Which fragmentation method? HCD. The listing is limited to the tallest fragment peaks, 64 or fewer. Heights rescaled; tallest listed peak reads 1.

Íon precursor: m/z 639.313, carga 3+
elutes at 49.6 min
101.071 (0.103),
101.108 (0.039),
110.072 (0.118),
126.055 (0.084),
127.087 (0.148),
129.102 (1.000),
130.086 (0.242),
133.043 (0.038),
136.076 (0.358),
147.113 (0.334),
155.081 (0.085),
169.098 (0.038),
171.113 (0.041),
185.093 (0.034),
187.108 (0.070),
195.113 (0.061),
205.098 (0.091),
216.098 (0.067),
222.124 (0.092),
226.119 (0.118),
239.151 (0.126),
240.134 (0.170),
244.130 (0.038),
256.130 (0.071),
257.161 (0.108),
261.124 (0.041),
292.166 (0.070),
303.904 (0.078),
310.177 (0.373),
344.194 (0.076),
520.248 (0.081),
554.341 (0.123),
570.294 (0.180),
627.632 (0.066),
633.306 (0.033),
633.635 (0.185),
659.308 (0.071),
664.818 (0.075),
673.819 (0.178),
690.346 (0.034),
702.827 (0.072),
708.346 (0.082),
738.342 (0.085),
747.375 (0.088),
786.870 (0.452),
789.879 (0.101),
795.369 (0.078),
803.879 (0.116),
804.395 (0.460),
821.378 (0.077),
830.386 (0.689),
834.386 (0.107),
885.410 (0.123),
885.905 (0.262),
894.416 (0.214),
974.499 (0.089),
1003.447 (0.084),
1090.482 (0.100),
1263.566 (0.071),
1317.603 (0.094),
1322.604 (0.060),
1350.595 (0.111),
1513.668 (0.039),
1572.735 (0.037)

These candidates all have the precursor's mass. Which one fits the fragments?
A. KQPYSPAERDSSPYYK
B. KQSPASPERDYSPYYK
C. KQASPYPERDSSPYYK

B
Matching the b and y ions to the spectrum gives 9 for A, 16 for B and 10 for C.

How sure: confident
Ion assignments:
- 101.071: imm Q
- 101.108: a1
- 129.102: y1-H2O
- 130.086: y1-NH3
- 136.076: imm Y
- 147.113: y1
- 169.098: PA internal
- 185.093: SP internal
- 216.098: QS internal
- 239.151: b2-H2O
- 240.134: b2-NH3
- 256.130: SPA internal
- 257.161: b2
- 261.124: PY internal
- 292.166: y2-H2O
- 310.177: y2
- 344.194: b3
- 570.294: y4
- 633.306: p-H2O^3+
- 633.635: p-NH3^3+
- 659.308: y10^2+
- 664.818: b12-H2O^2+
- 673.819: b12^2+
- 702.827: y11^2+
- 738.342: y12^2+
- 786.870: y13^2+
- 795.369: b14-NH3^2+
- 803.879: b14^2+
- 821.378: y14-H2O^2+
- 830.386: y14^2+
- 885.410: b15^2+
- 885.905: y15-NH3^2+
- 894.416: y15^2+
- 1317.603: y10
- 1572.735: y13